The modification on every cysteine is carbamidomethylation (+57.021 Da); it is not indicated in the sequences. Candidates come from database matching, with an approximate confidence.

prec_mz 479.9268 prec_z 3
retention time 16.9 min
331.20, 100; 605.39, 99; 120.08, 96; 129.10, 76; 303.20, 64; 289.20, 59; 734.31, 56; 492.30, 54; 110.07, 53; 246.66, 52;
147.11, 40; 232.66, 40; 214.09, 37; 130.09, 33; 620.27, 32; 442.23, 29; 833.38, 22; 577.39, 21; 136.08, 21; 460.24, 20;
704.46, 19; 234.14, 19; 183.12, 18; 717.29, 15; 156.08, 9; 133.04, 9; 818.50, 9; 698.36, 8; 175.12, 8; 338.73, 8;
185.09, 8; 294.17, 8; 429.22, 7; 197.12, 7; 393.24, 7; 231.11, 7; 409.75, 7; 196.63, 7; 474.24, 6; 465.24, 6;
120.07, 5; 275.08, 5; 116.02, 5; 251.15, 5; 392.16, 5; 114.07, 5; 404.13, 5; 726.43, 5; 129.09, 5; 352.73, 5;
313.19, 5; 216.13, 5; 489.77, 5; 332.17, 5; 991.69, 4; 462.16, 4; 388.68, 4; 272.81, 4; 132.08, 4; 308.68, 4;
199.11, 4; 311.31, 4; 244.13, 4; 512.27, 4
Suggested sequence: HRVVLVNCEPSK
Confidence: 99%
Molecular formula: C61H104N20O18S
Matched intensity: 67%
Bond coverage: 10 of 11
Protein: Pappalysin-2 (PAPPA2, Q9BXP8)
Protein positions: 579-590
Neutral mass: 1436.759 Da
Residues the ladder does not order: H1-R2
Peaks accounted for: 110.07 imm. H, 129.10 y1-H2O, 130.09 y1-NH3, 133.04 imm. C(cam), 147.11 y1, 185.09 internal PS, 197.12 b3 2+, 216.13 y2-H2O, 234.14 y2, 246.66 b4 2+, 294.17 b2, 303.20 b5 2+, 313.19 y3-H2O, 331.20 y3, 352.73 b6 2+, 393.24 b3, 409.75 b7 2+, 442.23 y4-H2O, 460.24 y4, 474.24 precursor-NH3 3+, 489.77 b8 2+, 492.30 b4, 577.39 a5, 605.39 b5, 620.27 y5, 704.46 b6, 717.29 y6-NH3, 734.31 y6, 818.50 b7, 833.38 y7

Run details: Sample species: Homo sapiens. Sample details: material: urine; clinical group: healthy; extract: protein fraction (ultrafiltration retentate, digested); fraction: fraction 7-9; method: LC-MS/MS, Q Exactive. The technique used to fragment the peptides was HCD.